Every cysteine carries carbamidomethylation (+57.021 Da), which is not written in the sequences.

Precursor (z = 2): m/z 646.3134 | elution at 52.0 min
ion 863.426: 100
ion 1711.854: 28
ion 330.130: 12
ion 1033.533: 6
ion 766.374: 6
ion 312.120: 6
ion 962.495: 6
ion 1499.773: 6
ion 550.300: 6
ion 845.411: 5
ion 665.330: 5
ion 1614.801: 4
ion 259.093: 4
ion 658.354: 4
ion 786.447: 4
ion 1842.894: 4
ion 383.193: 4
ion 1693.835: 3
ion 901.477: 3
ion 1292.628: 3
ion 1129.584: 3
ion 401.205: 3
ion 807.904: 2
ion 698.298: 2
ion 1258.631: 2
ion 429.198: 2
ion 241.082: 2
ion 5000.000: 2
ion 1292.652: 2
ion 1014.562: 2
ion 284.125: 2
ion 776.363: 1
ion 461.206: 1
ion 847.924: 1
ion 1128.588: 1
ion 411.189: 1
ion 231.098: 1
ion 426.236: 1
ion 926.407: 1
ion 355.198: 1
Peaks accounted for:
mz,ion
550.300,y4
665.330,y5 +D
766.374,y6 +T
863.426,y7 +P
962.495,y8 +V
1033.533,y9 +A
259.093,b2 +EE
330.130,b3 +A
429.198,b4 +V
845.411,y7-H2O
241.082,b2-H2O
312.120,b3-H2O
411.189,b4-H2O
231.098,a2
401.205,a4
461.206,internal-PTDF
Peptide call: EEAVPTDFIDR, 99%
Intensity explained: 66%
Bond coverage: 6 of 10

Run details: The biological material was derived from Adineta vaga. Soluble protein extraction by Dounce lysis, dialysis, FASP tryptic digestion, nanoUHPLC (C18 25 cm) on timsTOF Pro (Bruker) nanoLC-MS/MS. Experimental condition: material: whole animal soluble protein extract. Protein digestion was performed with trypsin. The mass spectrometer was timsTOF Pro.